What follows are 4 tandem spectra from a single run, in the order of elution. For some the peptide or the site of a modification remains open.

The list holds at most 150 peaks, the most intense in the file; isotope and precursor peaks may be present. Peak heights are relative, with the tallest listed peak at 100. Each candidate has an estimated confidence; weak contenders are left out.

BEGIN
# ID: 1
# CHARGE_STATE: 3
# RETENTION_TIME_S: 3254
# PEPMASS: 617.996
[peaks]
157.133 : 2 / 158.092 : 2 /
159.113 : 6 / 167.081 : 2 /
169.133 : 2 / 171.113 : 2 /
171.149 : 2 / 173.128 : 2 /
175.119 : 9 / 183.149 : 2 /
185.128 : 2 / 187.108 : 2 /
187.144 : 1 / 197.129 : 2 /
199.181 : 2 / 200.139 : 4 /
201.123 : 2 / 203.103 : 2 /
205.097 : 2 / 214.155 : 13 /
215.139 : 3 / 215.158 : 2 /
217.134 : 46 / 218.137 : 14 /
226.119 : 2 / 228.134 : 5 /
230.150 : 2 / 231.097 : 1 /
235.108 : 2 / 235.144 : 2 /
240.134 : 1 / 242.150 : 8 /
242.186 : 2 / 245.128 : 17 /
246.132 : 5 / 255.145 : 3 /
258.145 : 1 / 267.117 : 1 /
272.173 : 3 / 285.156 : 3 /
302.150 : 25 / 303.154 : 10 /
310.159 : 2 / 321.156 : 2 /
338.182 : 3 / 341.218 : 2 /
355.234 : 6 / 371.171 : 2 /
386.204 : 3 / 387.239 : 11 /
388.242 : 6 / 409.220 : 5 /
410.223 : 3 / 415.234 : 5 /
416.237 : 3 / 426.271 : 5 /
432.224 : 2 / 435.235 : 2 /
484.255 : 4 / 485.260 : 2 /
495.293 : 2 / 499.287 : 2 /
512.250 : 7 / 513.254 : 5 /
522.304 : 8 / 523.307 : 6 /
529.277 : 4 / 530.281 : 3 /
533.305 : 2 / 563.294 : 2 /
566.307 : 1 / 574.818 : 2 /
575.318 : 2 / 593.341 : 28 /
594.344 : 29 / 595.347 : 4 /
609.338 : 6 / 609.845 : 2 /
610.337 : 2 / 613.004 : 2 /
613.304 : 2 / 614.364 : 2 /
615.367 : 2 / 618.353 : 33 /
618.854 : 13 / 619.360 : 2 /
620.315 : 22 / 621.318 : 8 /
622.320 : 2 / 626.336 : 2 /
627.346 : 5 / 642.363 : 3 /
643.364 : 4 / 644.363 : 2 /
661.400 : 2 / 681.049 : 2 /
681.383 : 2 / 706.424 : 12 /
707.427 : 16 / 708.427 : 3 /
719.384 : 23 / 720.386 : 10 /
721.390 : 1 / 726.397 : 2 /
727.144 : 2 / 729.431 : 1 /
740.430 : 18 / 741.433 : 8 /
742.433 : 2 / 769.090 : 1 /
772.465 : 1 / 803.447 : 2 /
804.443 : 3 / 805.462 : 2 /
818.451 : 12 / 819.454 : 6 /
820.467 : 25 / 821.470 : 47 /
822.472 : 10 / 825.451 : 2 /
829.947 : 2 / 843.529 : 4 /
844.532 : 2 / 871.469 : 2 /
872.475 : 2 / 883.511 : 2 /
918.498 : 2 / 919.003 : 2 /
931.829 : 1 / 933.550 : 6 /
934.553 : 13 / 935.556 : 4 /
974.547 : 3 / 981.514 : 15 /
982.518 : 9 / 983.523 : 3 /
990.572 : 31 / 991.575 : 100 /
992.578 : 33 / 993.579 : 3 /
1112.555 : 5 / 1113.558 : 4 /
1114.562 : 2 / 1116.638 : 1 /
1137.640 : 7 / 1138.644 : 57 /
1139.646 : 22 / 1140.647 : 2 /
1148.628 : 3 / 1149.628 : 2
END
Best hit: (cam)-AIIASNIMYVVGQYPR
Probability correct: 75%
Next best: none of these 25%
Observed mass: 1850.966 Da
Annotation: 158.092 (y1-NH3+), 175.119 (y1+), 214.155 (a2+), 215.158 (a2+ M+1), 242.150 (b2+), 255.145 (y2-NH3+), 272.173 (y2+), 285.156 (VGQ internal), 302.150 (y5-NH3++), 355.234 (b3+), 386.204 (IASN internal), 426.271 (b4+), 435.235 (y3+), 495.293 (b5-H2O+), 563.294 (y4+), 609.338 (b6-H2O+), 610.337 (b6-H2O+ M+1), 620.315 (y5+), 621.318 (y5+ M+1), 622.320 (y5+ M+2), 627.346 (b6+), 719.384 (y6+), 720.386 (y6+ M+1), 721.390 (y6+ M+2), 740.430 (b7+), 741.433 (b7+ M+1), 742.433 (b7+ M+2), 818.451 (y7+), 819.454 (y7+ M+1), 871.469 (b8+), 872.475 (b8+ M+1), 981.514 (y8+), 982.518 (y8+ M+1), 983.523 (y8+ M+2), 1112.555 (y9+), 1113.558 (y9+ M+1), 1114.562 (y9+ M+2)

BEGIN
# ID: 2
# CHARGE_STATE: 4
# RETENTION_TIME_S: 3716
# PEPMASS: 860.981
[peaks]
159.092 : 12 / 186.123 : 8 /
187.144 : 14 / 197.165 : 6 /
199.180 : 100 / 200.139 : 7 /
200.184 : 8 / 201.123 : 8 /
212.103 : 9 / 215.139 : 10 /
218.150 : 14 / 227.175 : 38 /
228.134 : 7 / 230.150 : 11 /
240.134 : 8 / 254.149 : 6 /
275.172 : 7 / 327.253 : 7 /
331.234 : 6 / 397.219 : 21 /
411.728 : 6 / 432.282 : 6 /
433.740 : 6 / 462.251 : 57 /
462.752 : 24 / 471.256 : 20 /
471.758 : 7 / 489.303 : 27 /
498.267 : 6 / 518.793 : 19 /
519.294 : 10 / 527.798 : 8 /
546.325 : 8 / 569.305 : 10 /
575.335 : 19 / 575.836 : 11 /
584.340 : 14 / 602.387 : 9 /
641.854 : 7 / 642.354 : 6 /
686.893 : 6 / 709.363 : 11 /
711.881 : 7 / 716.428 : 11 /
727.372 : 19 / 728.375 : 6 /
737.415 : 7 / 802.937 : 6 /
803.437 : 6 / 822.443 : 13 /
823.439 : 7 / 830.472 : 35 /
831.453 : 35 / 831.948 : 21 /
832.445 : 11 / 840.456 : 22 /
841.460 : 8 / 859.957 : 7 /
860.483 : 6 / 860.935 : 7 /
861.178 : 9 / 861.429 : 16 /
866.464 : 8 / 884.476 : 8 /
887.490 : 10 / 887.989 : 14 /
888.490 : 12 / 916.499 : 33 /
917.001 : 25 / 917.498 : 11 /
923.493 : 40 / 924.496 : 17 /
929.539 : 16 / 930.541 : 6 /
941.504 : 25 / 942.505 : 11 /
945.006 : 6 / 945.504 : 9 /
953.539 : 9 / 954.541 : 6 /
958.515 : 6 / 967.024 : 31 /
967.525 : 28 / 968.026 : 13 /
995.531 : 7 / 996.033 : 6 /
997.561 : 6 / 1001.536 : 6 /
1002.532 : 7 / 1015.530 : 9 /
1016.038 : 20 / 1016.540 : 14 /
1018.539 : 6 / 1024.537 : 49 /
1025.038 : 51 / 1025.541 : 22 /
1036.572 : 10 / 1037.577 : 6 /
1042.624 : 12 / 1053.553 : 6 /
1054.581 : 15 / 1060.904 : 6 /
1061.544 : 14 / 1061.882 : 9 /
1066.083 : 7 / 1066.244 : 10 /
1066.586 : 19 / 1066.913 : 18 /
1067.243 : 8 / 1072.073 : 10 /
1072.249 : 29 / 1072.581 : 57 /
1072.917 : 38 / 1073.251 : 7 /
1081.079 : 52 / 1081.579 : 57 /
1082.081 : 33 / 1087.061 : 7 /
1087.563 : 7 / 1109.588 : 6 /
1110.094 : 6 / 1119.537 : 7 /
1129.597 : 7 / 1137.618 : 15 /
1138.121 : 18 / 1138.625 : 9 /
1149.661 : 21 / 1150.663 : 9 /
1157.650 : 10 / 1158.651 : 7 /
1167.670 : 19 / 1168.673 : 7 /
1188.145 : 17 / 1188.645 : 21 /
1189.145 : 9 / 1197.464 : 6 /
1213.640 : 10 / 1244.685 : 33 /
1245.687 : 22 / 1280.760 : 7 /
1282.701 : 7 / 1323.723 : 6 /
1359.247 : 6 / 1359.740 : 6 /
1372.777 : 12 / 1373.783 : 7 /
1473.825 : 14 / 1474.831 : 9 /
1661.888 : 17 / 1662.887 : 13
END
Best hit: LIPNK(cam)TAGTLTIIDTGIGMTKSDLVNNLGTIAK
Probability correct: 65%
Next best: none of these 35%
Observed mass: 3439.895 Da
Annotation: 187.144 (TL-CO internal), 199.180 (a2+), 200.139 (y2-H2O+), 200.184 (a2+ M+1), 201.123 (y2-NH3+), 212.103 (PN internal), 215.139 (TL internal), 218.150 (y2+), 227.175 (b2+), 228.134 (NL internal), 230.150 (TK internal), 331.234 (y3+), 397.219 (PNK(cam) internal), 432.282 (y4+), 489.303 (y5+), 498.267 (PNK(cam)T internal), 569.305 (PNK(cam)TA internal), 575.335 (b11-H2O++), 575.836 (b11-H2O++ M+1), 584.340 (b11++), 602.387 (y6+), 686.893 (y13++), 716.428 (y7+), 737.415 (y14++), 802.937 (y15++), 803.437 (y15++ M+1), 822.443 (y16-H2O++), 830.472 (y8+), 831.453 (y16++), 831.948 (y16++ M+1), 832.445 (y16++ M+2), 887.989 (y17++), 888.490 (y17++ M+1), 916.499 (y18++), 917.001 (y18++ M+1), 917.498 (y18++ M+2), 929.539 (y9+), 930.541 (y9+ M+1), 953.539 (b9+), 954.541 (b9+ M+1), 958.515 (y19-NH3++), 967.024 (y19++), 967.525 (y19++ M+1), 968.026 (y19++ M+2), 1015.530 (y20-H2O++), 1016.038 (y20-H2O++ M+1), 1016.540 (y20-H2O++ M+2), 1024.537 (y20++), 1025.038 (y20++ M+1), 1025.541 (y20++ M+2), 1042.624 (y10+), 1072.073 (y21-H2O++), 1072.249 (y31+++), 1072.581 (y31+++ M+1), 1072.917 (y31+++ M+2), 1073.251 (y31+++ M+3), 1081.079 (y21++), 1081.579 (y21++ M+1), 1082.081 (y21++ M+2), 1137.618 (y22++), 1138.121 (y22++ M+1), 1138.625 (y22++ M+2), 1149.661 (b11-H2O+), 1150.663 (b11-H2O+ M+1), 1157.650 (y11+), 1158.651 (y11+ M+1), 1167.670 (b11+), 1168.673 (b11+ M+1), 1188.145 (y23++), 1188.645 (y23++ M+1), 1189.145 (y23++ M+2), 1244.685 (y12+), 1245.687 (y12+ M+1), 1280.760 (b12+), 1323.723 (y26++), 1359.247 (y27++), 1359.740 (y27++ M+1), 1372.777 (y13+), 1373.783 (y13+ M+1), 1473.825 (y14+), 1474.831 (y14+ M+1), 1661.888 (y16+), 1662.887 (y16+ M+1)

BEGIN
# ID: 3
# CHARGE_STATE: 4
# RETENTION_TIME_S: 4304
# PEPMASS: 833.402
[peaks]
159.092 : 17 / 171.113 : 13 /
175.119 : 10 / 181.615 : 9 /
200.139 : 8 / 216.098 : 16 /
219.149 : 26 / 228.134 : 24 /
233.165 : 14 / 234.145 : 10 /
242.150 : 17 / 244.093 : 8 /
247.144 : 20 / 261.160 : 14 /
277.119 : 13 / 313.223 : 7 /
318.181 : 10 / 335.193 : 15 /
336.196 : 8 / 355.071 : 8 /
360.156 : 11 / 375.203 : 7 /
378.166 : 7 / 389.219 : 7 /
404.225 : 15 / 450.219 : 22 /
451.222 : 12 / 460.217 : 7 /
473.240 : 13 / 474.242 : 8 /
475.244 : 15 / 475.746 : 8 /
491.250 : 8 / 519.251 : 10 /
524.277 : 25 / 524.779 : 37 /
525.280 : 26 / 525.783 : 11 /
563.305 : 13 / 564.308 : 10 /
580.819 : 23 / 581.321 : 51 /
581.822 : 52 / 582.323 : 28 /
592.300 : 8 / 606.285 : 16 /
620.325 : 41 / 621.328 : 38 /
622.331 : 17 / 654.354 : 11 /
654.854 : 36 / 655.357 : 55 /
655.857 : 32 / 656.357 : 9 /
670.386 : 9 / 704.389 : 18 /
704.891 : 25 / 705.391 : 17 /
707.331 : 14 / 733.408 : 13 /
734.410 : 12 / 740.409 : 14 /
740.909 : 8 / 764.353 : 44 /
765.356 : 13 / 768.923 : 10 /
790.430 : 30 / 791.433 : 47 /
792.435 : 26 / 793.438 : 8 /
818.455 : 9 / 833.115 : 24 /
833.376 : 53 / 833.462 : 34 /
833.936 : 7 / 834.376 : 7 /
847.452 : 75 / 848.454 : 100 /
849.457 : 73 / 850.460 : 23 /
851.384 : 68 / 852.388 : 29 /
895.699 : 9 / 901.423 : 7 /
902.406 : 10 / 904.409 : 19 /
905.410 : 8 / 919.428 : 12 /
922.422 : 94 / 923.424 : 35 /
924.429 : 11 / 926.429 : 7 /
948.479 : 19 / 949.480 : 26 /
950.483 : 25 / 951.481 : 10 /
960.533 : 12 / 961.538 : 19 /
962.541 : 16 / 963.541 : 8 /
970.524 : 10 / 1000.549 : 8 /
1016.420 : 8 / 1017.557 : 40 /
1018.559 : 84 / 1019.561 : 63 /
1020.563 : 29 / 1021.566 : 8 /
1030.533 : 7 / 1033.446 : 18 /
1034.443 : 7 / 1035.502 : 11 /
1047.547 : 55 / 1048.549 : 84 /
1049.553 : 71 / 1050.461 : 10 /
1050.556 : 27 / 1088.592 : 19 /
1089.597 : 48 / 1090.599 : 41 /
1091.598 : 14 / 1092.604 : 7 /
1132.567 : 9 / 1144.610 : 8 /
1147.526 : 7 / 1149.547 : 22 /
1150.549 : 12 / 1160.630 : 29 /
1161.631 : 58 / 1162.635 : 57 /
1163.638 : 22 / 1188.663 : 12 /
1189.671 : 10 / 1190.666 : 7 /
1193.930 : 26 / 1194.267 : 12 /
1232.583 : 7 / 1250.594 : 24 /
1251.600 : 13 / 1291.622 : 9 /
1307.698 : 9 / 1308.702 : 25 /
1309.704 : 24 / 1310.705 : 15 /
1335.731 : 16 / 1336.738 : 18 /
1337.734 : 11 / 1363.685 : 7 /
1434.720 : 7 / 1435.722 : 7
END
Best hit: FLQNTNNSMLQFEAAWALTNIASGTSDQTR with an M+1 precursor
Probability correct: 99%
Protein's organism: Drosophila melanogaster
Observed mass: 3329.579 Da (M+1 peak)
Order not shown by the fragments: F1-L2, N4-S8, L10-W16, Q28-T29
Annotation: 159.092 (Imm-W), 175.119 (y1+), 216.098 (ASG internal), 233.165 (a2+), 261.160 (b2+), 389.219 (b3+), 404.225 (y3+), 519.251 (y4+), 606.285 (y5+), 707.331 (y6+), 764.353 (y7+), 765.356 (y7+ M+1), 851.384 (y8+), 852.388 (y8+ M+1), 901.423 (b8-H2O+), 902.406 (b8-NH3+), 904.409 (y9-H2O+), 905.410 (y9-H2O+ M+1), 919.428 (b8+), 922.422 (y9+), 923.424 (y9+ M+1), 924.429 (y9+ M+2), 1033.446 (b9-NH3+), 1034.443 (b9-NH3+ M+1), 1035.502 (y10+), 1050.461 (b9+), 1149.547 (y11+), 1150.549 (y11+ M+1), 1232.583 (y12-H2O+), 1250.594 (y12+), 1251.600 (y12+ M+1), 1363.685 (y13+), 1434.720 (y14+), 1435.722 (y14+ M+1)

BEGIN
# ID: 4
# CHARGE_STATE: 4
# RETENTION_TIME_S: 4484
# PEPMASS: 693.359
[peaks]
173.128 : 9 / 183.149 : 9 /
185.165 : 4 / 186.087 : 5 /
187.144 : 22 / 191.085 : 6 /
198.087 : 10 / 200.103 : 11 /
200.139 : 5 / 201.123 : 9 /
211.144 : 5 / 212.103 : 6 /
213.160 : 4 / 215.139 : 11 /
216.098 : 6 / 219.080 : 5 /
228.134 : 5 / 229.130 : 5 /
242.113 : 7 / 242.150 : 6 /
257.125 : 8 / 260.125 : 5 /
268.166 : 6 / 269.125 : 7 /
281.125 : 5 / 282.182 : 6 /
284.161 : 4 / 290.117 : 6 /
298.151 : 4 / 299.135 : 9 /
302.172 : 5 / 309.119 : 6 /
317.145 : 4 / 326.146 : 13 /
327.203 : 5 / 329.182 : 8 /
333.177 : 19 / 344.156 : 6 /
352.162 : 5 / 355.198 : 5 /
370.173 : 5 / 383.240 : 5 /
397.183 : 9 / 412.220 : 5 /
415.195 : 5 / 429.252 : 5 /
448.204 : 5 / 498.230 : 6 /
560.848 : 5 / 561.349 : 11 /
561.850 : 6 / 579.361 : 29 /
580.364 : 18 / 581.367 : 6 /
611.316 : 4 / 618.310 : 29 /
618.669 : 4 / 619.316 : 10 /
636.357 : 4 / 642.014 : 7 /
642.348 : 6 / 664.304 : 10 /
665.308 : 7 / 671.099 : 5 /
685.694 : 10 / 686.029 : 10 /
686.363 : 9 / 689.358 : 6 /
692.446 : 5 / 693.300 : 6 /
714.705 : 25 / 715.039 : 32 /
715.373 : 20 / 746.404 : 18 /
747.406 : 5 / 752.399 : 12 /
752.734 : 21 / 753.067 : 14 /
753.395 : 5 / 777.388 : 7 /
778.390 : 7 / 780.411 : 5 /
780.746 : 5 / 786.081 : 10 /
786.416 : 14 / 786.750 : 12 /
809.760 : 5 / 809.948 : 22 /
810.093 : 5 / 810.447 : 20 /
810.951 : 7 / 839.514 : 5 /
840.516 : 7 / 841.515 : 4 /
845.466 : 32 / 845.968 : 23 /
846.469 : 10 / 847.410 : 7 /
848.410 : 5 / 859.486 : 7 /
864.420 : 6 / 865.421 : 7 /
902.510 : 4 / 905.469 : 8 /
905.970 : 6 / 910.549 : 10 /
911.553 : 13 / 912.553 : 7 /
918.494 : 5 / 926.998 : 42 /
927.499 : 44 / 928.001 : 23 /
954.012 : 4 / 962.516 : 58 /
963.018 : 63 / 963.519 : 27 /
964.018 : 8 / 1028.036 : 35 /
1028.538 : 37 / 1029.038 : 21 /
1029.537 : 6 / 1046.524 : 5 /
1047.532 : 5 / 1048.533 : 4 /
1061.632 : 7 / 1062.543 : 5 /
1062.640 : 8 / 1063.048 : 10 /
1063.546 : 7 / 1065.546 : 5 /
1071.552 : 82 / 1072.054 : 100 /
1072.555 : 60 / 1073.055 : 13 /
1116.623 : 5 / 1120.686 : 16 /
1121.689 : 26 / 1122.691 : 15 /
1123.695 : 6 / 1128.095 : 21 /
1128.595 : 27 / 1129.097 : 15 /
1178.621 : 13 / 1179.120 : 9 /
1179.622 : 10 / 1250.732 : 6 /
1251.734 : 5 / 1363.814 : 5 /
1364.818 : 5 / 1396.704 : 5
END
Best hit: AGAGSATLSMAYAGARFAGSLLKGLN(deam)GEK
Probability correct: 98%
Protein's organism: Drosophila melanogaster
Observed mass: 2769.407 Da
Order not shown by the fragments: A1-A3, G14-A18, G19-L21, G24-L25, G27-K29
Annotation: 173.128 (LS-CO internal), 186.087 (GAG internal), 187.144 (TL-CO internal), 191.085 (SM-CO internal), 198.087 (AGS-H2O internal), 200.103 (b3+), 201.123 (LS internal), 215.139 (TL internal), 216.098 (AGS internal), 219.080 (SM internal), 229.130 (a4+), 242.113 (SAT-H2O internal), 257.125 (b4+), 260.125 (SAT internal), 284.161 (TLS-H2O internal), 290.117 (SMA internal), 302.172 (TLS internal), 317.145 (GSAT internal), 326.146 (b5-H2O+), 329.182 (AGSL internal), 333.177 (y3+), 344.156 (b5+), 397.183 (b6-H2O+), 415.195 (b6+), 448.204 (y4+), 498.230 (b7-H2O+), 611.316 (b8-H2O+), 618.310 (y6+), 619.316 (y6+ M+1), 642.014 (y19+++), 642.348 (y19+++ M+1), 685.694 (y20+++), 686.029 (y20+++ M+1), 686.363 (y20+++ M+2), 714.705 (y21+++), 715.039 (y21+++ M+1), 715.373 (y21+++ M+2), 746.404 (y7+), 747.406 (y7+ M+1), 752.399 (y22+++), 752.734 (y22+++ M+1), 753.067 (y22+++ M+2), 753.395 (y22+++ M+3), 786.081 (y23+++), 786.416 (y23+++ M+1), 786.750 (y23+++ M+2), 809.760 (y24+++), 809.948 (y16++), 810.093 (y24+++ M+1), 810.447 (y16++ M+1), 810.951 (y16++ M+2), 845.466 (y17++), 845.968 (y17++ M+1), 846.469 (y17++ M+2), 859.486 (y8+), 918.494 (y18-NH3++), 926.998 (y18++), 927.499 (y18++ M+1), 928.001 (y18++ M+2), 954.012 (y19-NH3++), 962.516 (y19++), 963.018 (y19++ M+1), 963.519 (y19++ M+2), 964.018 (y19++ M+3), 1028.036 (y20++), 1028.538 (y20++ M+1), 1029.038 (y20++ M+2), 1029.537 (y20++ M+3), 1062.543 (y21-H2O++), 1063.048 (y21-NH3++), 1063.546 (y21-NH3++ M+1), 1071.552 (y21++), 1072.054 (y21++ M+1), 1072.555 (y21++ M+2), 1073.055 (y21++ M+3), 1116.623 (y11+), 1128.095 (y22++), 1128.595 (y22++ M+1), 1129.097 (y22++ M+2), 1178.621 (y23++), 1179.120 (y23++ M+1), 1179.622 (y23++ M+2)

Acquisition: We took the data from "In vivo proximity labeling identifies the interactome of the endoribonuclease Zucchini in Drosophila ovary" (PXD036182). Organism(s): Drosophila melanogaster. Sample details: material: ovary; genotype: transgenic Zucchini-TurboID; treatment: bait: Zucchini-TurboID; extract: streptavidin-enriched biotinylated peptides. Protease for the digest: trypsin. MS2 spectra: HCD, acquired on Orbitrap Eclipse.